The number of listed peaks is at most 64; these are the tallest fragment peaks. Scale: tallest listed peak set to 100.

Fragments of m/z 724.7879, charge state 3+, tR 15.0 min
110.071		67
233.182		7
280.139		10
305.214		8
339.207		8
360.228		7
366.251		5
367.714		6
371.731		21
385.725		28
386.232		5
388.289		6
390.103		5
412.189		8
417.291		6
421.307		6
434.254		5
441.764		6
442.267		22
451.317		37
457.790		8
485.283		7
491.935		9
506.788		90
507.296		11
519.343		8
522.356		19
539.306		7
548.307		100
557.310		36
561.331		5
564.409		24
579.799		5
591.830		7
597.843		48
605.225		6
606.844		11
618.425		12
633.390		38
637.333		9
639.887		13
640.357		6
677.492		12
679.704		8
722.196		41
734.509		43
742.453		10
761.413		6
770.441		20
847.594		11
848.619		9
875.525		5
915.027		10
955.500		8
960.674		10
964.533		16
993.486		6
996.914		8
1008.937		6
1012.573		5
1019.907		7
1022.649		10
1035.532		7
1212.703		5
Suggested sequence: (+304.21)-ALSGHLETVILGLLK(+304.21)
Chance of being right: 0.99
Formula: C88[13C]14H176N20[15N]4O26
Theoretical neutral mass: 2171.3539 Da
Mass error: -5.5 ppm
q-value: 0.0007
Observed mass: 2171.342 Da
Order taken from the database: A1-G4
Matched peaks: 548.31 -> b8-H2O 2+ | 506.79 -> b7 2+ | 110.07 -> immonium H | 597.84 -> b9-H2O 2+ | 734.51 -> y4 | 633.39 -> b4 | 451.32 -> y1 | 557.31 -> b8 2+ | 385.73 -> b5 2+ | 564.41 -> y2 | 442.27 -> b6 2+ | 770.44 -> b5 | 677.49 -> y3 | 847.59 -> y5 | 606.84 -> b9 2+ | 742.45 -> a5 | 960.67 -> y6 | 305.21 -> intact tag | 1212.70 -> b9 | 1012.57 -> b7

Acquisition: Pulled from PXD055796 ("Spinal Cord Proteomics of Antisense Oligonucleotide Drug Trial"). Sample origin: Homo sapiens. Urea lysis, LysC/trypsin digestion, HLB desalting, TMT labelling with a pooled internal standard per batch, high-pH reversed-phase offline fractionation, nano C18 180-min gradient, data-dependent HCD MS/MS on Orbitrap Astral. Sample conditions: run type: fraction series; material: spinal cord tissue; extract: high-pH reversed-phase peptide fraction; fraction: 49. Peptides were generated by digestion with trypsin. Recorded with HCD fragmentation (instrument: Orbitrap Astral).